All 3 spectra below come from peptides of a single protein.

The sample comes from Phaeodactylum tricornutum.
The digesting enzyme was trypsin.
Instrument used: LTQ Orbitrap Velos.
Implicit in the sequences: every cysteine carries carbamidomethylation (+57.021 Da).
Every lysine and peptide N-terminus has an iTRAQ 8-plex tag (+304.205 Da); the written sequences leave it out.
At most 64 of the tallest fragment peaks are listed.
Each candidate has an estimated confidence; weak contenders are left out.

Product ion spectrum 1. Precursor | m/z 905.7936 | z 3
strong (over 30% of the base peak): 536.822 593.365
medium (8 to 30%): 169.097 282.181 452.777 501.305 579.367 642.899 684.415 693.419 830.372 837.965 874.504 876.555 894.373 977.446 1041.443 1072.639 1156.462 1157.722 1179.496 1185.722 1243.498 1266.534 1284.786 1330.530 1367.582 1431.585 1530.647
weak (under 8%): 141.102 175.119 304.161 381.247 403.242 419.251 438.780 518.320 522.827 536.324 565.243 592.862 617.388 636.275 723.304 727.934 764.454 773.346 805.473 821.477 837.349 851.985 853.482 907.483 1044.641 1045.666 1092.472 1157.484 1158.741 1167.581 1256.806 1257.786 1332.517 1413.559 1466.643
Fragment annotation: y1 +R (175.119), y2 +E (304.161), y4 +NM[Oxidation] (565.243), y5 +A (636.275), y6 +S (723.304), y7 +N (837.349), y8 +G (894.373), y9 +F (1041.443), y10 +D (1156.462), y11 +S (1243.498), y12 +S (1330.530), y13 +T (1431.585), y14 +V (1530.647), b5 (805.473), b5(2+) (403.242), b6(2+) +V (452.777), b7(2+) +P (501.305), b8 +A (1072.639), b8(2+) (536.822), b9 +I (1185.722), b9(2+) (593.365), b10 +V (1284.786), b10(2+) (642.899), b11(2+) +T (693.419), b14(2+) +SSD (837.965), y7-CH4SO (773.346), y8-CH4SO (830.372), y9-CH4SO (977.446), y10-CH4SO (1092.472), y11-CH4SO (1179.496), y12-CH4SO (1266.534), y13-CH4SO (1367.582), y13-H2O (1413.559), y14-CH4SO (1466.643), b11-H2O(2+) (684.415), b12-H2O(2+) (727.934), a8 (1044.641), a9 (1157.722), int PA-CO (141.102), int PA (169.097), int PAI (282.181), int VPAI (381.247)
Interpretation: RSLGSVPAIVTSSDFGNSANM[Oxidation]ER - 0.99

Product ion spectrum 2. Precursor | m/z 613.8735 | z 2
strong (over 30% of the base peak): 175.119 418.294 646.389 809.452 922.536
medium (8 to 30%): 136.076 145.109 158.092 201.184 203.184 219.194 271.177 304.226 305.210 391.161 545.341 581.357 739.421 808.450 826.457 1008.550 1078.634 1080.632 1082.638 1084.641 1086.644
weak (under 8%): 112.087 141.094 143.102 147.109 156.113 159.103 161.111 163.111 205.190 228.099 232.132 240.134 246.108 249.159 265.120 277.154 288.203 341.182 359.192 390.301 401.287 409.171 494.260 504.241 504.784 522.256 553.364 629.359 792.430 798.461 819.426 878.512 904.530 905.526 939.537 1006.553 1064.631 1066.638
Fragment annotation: y1 +R (175.119), y2 +L (288.203), y3 +I (401.287), y5 +GS (545.341), y6 +T (646.389), y7 +Y (809.452), b1 +L (418.294), b2 +Y (581.357), b5 +TGS (826.457), b6 +I (939.537), y1-NH3 (158.092), y2-NH3 (271.177), y6-NH3 (629.359), y7-NH3 (792.430), b5-H2O (808.450), a1 (390.301), a2 (553.364), a5 (798.461), int TGS-H2O (228.099), int TGS (246.108), int YT (265.120), int TGSI (359.192), int YTGS (409.171), imm. R-NH3 (112.087), imm. Y (136.076), cleaved tag (305.210)
Interpretation: LYTGSILR - 0.99

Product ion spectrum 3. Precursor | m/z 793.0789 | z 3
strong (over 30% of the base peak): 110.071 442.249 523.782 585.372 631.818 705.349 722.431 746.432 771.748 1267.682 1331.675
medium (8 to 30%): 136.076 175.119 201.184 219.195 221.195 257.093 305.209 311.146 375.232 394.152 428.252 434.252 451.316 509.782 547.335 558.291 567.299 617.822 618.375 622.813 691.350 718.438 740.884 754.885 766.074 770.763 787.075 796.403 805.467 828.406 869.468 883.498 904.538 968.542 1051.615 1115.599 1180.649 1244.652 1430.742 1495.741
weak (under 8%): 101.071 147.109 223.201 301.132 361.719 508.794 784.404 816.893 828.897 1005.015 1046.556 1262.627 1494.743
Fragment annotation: y1 +R (175.119), y3 +SL (375.232), y5 +PI (585.372), y6 +H (722.431), y6(2+) (361.719), y7 +M[Oxidation] (869.468), y8 +V (968.542), y9 +F (1115.599), y10 +E (1244.652), y11 +S (1331.675), y12 +Y (1494.743), b1 +E (434.252), b2 +L (547.335), b3 +A (618.375), b4 +Q (746.432), b5 +H (883.498), b5(2+) (442.249), b6 +Y (1046.556), b6(2+) (523.782), b7(2+) +S (567.299), b8 +E (1262.627), b8(2+) (631.818), b9(2+) +F (705.349), b10(2+) +V (754.885), b11(2+) +M[Oxidation] (828.406), y7-CH4SO (805.467), y8-CH4SO (904.538), y10-CH4SO (1180.649), y11-CH4SO (1267.682), y12-CH4SO (1430.742), b7-H2O(2+) (558.291), b8-H2O(2+) (622.813), a4 (718.438), p-CH4SO(3+) (771.748), p-H2O(3+) (787.075), imm. Q (101.071), imm. H (110.071), imm. Y (136.076), y12+i (1495.741)
Interpretation: ELAQHYSEFVM[Oxidation]HPISLR - 0.99

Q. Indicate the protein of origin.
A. Heat shock protein 90 (PTTT1_LOCUS36965, A0A8J9SS28).

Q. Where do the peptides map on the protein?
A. ELAQHYSEFVMHPISLR (204-220), LYTGSILR (598-605), RSLGSVPAIVTSSDFGNSANMER (611-633).

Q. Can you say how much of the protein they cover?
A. The peptides include 48 of the 716 residues of the protein (7%).